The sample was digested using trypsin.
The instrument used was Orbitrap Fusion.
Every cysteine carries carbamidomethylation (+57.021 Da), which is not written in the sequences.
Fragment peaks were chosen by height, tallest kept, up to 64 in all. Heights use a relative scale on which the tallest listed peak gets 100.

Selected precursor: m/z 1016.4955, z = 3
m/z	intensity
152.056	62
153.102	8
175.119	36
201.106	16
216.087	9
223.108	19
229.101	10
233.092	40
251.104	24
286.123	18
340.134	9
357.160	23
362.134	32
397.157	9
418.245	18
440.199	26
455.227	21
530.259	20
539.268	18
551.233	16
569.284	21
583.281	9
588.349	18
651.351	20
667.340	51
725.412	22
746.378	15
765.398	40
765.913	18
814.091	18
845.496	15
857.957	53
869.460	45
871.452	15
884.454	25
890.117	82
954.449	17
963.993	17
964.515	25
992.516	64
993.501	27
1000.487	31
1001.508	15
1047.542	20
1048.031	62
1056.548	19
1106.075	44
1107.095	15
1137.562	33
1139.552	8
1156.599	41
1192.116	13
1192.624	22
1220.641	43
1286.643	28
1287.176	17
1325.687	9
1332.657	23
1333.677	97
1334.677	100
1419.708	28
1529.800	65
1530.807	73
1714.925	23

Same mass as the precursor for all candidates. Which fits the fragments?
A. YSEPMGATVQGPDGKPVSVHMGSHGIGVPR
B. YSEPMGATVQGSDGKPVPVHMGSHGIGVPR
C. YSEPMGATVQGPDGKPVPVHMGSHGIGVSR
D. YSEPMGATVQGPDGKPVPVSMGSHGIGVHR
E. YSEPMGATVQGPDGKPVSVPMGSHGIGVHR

C, that is, YSEPMGATVQGPDGKPVPVHMGSHGIGVSR. b and y ions with a match: 16 for A, 10 for B, 23 for C, 18 for D and 16 for E.

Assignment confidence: 99%
Ion assignments: 175.119 y1, 201.106 internal-PM-CO, 223.108 a2, 229.101 internal-PM, 233.092 b2-H2O, 251.104 b2, 286.123 internal-PMG, 357.160 internal-PMGA, 362.134 b3-H2O, 418.245 y4, 569.284 y11(2+), 588.349 y6, 667.340 y13(2+), 725.412 y7, 765.398 y15(2+), 857.957 y17(2+), 869.460 y9, 890.117 y27(3+), 963.993 y19(2+), 992.516 y20(2+), 1000.487 y10, 1047.542 y21-H2O(2+), 1048.031 y21-NH3(2+), 1056.548 y21(2+), 1106.075 y22(2+), 1137.562 y11, 1156.599 y23(2+), 1192.116 y24(2+), 1192.624 y24(2+) M+1, 1220.641 y25(2+), 1325.687 y27-H2O(2+), 1333.677 y13, 1334.677 y27(2+), 1529.800 y15, 1530.807 y15 M+1, 1714.925 y17